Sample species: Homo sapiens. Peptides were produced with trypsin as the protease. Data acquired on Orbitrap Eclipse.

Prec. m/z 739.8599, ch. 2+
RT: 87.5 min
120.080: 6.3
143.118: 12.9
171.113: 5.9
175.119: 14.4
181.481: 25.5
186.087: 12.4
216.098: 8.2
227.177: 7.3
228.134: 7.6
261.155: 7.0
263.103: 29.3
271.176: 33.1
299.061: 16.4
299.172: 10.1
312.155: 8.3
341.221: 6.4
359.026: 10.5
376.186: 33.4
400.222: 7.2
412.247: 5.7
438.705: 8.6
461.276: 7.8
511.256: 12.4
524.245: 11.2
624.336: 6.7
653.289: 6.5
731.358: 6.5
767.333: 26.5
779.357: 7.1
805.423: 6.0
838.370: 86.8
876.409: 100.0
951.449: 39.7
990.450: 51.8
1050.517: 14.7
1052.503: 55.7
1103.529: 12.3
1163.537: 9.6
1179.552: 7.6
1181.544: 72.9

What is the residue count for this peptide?
Its length is 13 residues.

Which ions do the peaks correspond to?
[(175.119, "y1 +R"), (779.357, "y7"), (876.409, "y8 +P"), (438.705, "y8^2+"), (990.450, "y9 +N"), (1103.529, "y10 +L"), (263.103, "b2 +FD"), (376.186, "b3 +L"), (341.221, "int. LLN"), (120.080, "imm F")]

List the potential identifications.
FDLLNPSSDVSER (0.99)